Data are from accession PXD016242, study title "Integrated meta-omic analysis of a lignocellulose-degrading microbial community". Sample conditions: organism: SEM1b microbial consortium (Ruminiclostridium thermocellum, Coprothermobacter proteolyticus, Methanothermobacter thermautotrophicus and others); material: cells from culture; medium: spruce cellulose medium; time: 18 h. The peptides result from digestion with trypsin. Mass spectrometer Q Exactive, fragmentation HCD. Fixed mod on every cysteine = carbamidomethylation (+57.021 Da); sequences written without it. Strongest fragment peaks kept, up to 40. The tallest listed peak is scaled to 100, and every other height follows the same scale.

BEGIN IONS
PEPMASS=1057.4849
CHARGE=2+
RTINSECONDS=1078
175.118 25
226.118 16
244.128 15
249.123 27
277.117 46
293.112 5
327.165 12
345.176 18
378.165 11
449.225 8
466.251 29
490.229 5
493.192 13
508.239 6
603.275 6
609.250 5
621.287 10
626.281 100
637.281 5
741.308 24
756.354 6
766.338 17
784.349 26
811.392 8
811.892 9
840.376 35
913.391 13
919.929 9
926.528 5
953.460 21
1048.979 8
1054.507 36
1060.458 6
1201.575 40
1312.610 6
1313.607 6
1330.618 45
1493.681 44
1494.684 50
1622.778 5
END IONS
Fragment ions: y(5) at 626.281, y(12) iso1 at 1494.684, b(2) at 277.117, y(11) at 1330.618, y(12) at 1493.681, y(10) at 1201.575, y(9) at 1054.507, y(7) at 840.376, y(4) at 466.251, a(2) at 249.123, b(6) at 784.349, y(1) at 175.118, y(6) at 741.308, y(8) at 953.460, internal-TDK at 345.176, b(6)-H2O at 766.338, internal-DK at 244.128, b(7) at 913.391, b(4) at 493.192, internal-TDK-H2O at 327.165, b(3) at 378.165, b(5) at 621.287, y(13) 2+ iso1 at 811.892, precursor-NH3 2+ at 1048.979, y(4)-NH3 at 449.225, y(13) 2+ at 811.392, y(11)-H2O iso1 at 1313.607, a(6) at 756.354, internal-TDKY at 508.239, b(8) at 1060.458, b(5)-H2O at 603.275, y(11)-H2O at 1312.610, y(5)-NH3 at 609.250, internal-YE at 293.112
Peptide call: FETDKYEFTIVDCPGHR
ID confidence: confident
Competing matches: none close
Chemical formula: C94H136N24O30S
Monoisotopic mass: 2112.9575 Da
Precursor mass error: -1.1 ppm
Share of listed intensity explained: 94%
Bond coverage: 13 of 16
Protein match: Elongation factor 1-alpha (tuf, O27132)
Location: 70-86
Organism: Methanothermobacter thermautotrophicus
Observed mass: 2112.955 Da